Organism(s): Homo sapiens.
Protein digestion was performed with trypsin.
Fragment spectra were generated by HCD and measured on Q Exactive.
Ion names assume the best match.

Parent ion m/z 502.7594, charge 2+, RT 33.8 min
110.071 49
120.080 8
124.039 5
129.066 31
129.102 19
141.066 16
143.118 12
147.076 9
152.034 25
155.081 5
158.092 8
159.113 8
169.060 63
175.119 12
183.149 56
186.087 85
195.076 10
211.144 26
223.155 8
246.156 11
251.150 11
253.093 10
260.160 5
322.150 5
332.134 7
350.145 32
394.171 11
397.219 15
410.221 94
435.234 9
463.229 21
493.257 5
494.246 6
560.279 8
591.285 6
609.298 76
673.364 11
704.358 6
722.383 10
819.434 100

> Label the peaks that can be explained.
147.076 [y1 +Q], 260.160 [y2 +L], 397.219 [y3 +H], 609.298 [y5 +PD], 722.383 [y6 +L], 819.434 [y7 +P], 410.221 [y7²⁺], 186.087 [b2 +GQ], 129.066 [y1-H2O], 169.060 [b2-NH3], 158.092 [a2], 494.246 [precursor-NH3²⁺], 183.149 [PL-CO internal], 211.144 [PL internal], 223.155 [HL-CO internal], 251.150 [HL internal], 253.093 [DH internal], 350.145 [PDH internal], 463.229 [LPDH internal], 560.279 [PLPDH internal], 673.364 [PLPDHL internal], 110.071 [Imm-H]

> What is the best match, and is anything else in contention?
#1 GQPLPDHLQ, probability 99%

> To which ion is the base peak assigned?
It is y7 at m/z 819.434: the last 7 residues (PLPDHLQ), charge 1+.

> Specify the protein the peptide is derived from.
SWI/SNF-related matrix-associated actin-dependent regulator of chromatin subfamily A member 4 (SMARCA4, P51532), residues 193 to 201.